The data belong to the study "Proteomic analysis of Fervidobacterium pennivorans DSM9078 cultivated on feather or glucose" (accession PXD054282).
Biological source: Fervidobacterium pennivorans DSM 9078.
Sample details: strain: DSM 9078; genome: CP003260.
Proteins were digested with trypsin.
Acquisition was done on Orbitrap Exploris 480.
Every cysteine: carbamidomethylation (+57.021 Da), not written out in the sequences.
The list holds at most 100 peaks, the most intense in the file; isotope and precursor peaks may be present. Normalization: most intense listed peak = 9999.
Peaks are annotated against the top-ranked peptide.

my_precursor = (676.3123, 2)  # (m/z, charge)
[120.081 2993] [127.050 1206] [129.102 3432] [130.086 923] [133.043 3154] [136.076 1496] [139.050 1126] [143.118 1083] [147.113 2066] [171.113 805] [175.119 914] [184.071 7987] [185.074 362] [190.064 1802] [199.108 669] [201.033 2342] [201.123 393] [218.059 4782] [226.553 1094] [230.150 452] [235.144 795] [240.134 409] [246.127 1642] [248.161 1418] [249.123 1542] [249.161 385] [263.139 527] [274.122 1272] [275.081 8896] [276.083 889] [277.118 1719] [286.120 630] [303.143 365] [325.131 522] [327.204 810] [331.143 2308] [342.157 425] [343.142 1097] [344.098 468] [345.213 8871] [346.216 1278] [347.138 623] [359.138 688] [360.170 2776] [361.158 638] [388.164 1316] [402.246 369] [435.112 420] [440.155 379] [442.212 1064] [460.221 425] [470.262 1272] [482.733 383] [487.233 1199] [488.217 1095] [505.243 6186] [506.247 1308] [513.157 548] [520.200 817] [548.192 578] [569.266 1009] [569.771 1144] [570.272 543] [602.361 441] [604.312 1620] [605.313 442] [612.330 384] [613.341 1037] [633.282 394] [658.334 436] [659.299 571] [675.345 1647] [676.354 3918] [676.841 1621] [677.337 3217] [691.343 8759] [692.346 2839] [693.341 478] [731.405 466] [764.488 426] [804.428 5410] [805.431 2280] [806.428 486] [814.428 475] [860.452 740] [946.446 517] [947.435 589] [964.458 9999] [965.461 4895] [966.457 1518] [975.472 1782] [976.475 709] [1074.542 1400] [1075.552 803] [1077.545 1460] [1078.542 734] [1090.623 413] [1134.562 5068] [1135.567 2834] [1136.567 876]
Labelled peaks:
- y1, 147.11
- y2, 248.16
- y3, 345.21
- y4, 505.24
- y5, 604.31
- y6, 691.34
- y7, 804.43
- y8, 964.46
- y8++, 482.73
- y9, 1077.55
- y10, 1134.56
- b2, 218.06
- b3, 275.08
- b4, 388.16
- b5, 548.19
- y1-H2O, 129.10
- y1-NH3, 130.09
- y2-H2O, 230.15
- y3-H2O, 327.20
- y4-H2O, 487.23
- y4-NH3, 488.22
- y8-H2O, 946.45
- y8-NH3, 947.44
- a2, 190.06
- a4, 360.17
- a5, 520.20
- internal GL-CO, 143.12
- internal GL, 171.11
- internal PT, 199.11
- internal IS, 201.12
- internal LC-CO, 246.13
- internal LC, 274.12
- internal CGL, 331.14
- internal SVC, 347.14
- internal CPT, 359.14
- internal CISV, 460.22
- immonium C(cam), 133.04
- b3 13C, 276.08
- y3 13C, 346.22
- y4 13C, 506.25
- y5 13C, 605.31
- y6 13C, 692.35
- y7 13C, 805.43
- y7 13C2, 806.43
- y8 13C, 965.46
- y8 13C2, 966.46
- y9 13C, 1078.54
- y10 13C, 1135.57
- y10 13C2, 1136.57
Rank 1: GCGLCISVCPTK
Certainty: near certain
Mods: only the fixed ones; Precursor error: +0.5 ppm; Matched intensity: 67%; From protein: NADH:ubiquinone oxidoreductase chain I-like protein (Ferpe_0348, H9UAE6); Measured neutral mass: 1350.610 Da; Residues the ladder does not order: G1-C2